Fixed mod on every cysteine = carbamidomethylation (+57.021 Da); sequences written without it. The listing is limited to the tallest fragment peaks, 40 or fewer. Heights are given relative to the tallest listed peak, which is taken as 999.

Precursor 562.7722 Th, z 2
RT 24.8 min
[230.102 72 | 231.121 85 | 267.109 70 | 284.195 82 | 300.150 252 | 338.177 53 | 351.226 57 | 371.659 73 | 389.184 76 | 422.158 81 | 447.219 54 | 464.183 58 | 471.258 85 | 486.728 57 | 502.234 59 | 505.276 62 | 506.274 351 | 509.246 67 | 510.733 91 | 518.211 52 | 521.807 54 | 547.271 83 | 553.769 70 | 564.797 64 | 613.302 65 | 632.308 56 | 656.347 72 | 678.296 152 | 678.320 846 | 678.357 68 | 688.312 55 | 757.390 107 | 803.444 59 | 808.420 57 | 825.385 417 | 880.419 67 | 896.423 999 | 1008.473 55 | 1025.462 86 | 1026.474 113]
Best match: VEAFDGPAYR
ID confidence: confident, 99%
Monoisotopic mass: 1123.5298 Da
Error: +0.0 ppm
Cleavages seen: 6 of 9
Source protein: ARO8 family aminotransferase/HTH DNA-binding protein (CCNA_03215, A0A0H3CE95)
Protein's organism: Caulobacter vibrioides
Order not fixed by the main ion series: D5-G6, P7-A8, Y9-R10
Peak assignments: b3 = 300.150, y2 = 338.177, b4 = 447.219, y4 = 506.274, parent-H2O++ = 553.769, y6 = 678.320, y7 = 825.385, y8 = 896.423, y9 = 1025.462

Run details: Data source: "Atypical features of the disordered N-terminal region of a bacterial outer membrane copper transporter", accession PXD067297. The sample under study is from Caulobacter vibrioides NA1000. Conditions of this sample: strain: NA1000; medium: PYE. The protease used was trypsin. Data were collected on timsTOF Pro.